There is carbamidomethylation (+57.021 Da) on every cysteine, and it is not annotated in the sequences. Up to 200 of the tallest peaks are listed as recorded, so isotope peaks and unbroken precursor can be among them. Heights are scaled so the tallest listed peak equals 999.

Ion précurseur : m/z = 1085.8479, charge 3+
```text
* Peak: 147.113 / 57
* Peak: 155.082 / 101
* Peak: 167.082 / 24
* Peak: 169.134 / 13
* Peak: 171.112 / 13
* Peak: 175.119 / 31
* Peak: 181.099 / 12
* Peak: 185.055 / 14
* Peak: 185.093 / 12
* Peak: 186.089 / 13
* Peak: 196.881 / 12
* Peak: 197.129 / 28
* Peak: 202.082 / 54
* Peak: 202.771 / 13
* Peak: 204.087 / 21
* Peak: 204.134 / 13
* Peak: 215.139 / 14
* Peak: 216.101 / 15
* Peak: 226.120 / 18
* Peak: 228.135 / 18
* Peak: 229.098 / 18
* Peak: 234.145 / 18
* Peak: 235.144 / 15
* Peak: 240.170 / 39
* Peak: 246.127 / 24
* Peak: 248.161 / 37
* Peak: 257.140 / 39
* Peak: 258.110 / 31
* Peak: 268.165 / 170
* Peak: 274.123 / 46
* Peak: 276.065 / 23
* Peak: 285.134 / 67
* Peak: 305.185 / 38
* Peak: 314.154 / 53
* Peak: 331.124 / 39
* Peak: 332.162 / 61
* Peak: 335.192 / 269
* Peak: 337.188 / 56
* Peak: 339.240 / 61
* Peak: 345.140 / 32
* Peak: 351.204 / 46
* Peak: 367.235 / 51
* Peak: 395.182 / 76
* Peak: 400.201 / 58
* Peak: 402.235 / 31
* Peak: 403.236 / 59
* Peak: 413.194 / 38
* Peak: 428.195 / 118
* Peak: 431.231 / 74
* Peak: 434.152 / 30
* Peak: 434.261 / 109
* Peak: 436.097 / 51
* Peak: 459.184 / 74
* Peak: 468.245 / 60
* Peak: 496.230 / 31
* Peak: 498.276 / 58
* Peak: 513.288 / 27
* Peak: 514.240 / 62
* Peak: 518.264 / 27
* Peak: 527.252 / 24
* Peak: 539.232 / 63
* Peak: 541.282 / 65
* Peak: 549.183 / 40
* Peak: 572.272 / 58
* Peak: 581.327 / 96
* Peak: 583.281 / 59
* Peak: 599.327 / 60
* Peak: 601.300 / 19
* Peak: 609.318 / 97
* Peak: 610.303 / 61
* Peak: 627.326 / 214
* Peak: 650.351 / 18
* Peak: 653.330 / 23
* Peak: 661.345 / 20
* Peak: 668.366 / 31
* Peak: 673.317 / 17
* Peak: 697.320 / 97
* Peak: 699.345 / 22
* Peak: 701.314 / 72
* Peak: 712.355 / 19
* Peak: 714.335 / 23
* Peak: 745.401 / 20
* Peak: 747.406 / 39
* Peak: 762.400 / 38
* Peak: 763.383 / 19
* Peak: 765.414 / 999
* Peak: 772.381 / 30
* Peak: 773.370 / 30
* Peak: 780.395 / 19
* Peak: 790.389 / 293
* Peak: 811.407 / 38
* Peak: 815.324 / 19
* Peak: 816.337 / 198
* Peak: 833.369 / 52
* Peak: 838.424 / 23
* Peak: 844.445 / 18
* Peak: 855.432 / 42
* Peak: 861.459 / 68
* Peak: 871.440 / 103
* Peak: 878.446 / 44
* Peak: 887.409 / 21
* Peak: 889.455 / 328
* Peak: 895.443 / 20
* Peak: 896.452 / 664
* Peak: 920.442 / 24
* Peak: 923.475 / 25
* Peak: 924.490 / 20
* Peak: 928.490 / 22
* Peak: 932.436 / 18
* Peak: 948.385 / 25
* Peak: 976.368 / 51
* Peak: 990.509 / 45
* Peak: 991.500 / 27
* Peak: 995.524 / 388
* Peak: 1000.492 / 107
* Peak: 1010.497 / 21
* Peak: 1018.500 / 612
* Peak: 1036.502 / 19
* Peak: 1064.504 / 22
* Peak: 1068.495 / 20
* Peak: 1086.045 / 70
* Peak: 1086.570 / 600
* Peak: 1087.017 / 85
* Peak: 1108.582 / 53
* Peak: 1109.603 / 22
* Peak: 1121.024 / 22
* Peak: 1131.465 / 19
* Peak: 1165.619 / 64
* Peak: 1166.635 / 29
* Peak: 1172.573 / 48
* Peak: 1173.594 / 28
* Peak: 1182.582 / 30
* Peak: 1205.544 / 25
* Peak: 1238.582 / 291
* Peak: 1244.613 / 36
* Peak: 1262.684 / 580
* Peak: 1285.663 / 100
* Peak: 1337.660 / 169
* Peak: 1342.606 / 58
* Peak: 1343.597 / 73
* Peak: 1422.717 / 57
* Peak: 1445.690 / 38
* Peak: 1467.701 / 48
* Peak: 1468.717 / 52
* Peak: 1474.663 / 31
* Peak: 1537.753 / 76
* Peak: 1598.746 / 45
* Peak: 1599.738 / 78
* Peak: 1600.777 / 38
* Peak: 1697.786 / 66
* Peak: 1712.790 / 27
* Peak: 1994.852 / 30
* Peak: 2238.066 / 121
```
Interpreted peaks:
y1+: 147.11
int. PG: 155.08
int. PS-H2O: 167.08
int. GL: 171.11
int. PS: 185.09
int. TL-H2O: 197.13
int. TL: 215.14
int. LC-CO: 246.13
y2+: 248.16
a2+: 257.14
int. PGL: 268.17
int. LC: 274.12
int. CD: 276.07
b2+: 285.13
int. PSF: 332.16
y3+: 335.19
int. PGLV: 367.24
b3-H2O+: 395.18
b3+: 413.19
int. PGLC: 428.20
int. PSFV: 431.23
int. CLC: 434.15
y4+: 434.26
int. CDC: 436.10
b4-H2O+: 496.23
int. PGLVM: 498.28
b4+: 514.24
int. PSFVS: 518.26
int. PGLCL: 541.28
int. CLCD: 549.18
y5+: 581.33
a5+: 599.33
b5-H2O+: 609.32
b5-NH3+: 610.30
b5+: 627.33
y6-H2O+: 650.35
y6+: 668.37
int. PGLCLC: 701.31
b12-H2O++: 714.34
y7-H2O+: 747.41
y7+: 765.41
b6-H2O+: 772.38
b6-NH3+: 773.37
b6+: 790.39
a7+: 861.46
b7-H2O+: 871.44
y8-H2O+: 878.45
b7+: 889.46
y8+: 896.45
a8+: 990.51
y9+: 995.52
b8-H2O+: 1000.49
b8+: 1018.50
y11+: 1165.62
b10+: 1172.57
y12+: 1262.68
b11+: 1285.66
y13+: 1422.72
b12+: 1445.69
y14+: 1537.75
y15+: 1697.79
y20+: 2238.07
Assignment: HFQTLYVEPGLCLCDCPGLVMPSFVSTK
Certainty: very strong, 99%
Formula: C145H223N35O42S4
Monoisotopic mass: 3254.5273 Da
Error: -1.7 ppm
Intensity explained: 64%
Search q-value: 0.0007
Source protein: Large subunit GTPase 1 homolog (Lsg1, G3GSI7)
Taxon: Cricetulus griseus

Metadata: Taxonomy: Cricetulus griseus. The study asks why mutant Chinese hamster ovary cells (CHO-MG) take up less polyamine and resist the polyamine synthesis inhibitor MGBG. Label-free membrane proteomics compared four biological replicates each of wild-type CHO and CHO-MG cells, alongside genome sequencing and knockdown or complementation of ATP13A3. Sample conditions: strain: CHO cells; material: cells; extract: membrane fraction. Proteins were digested with trypsin. Instrument for these spectra: Q Exactive HF. Multiply charged fragments may be listed at their singly charged m/z, since the data were charge-deconvoluted.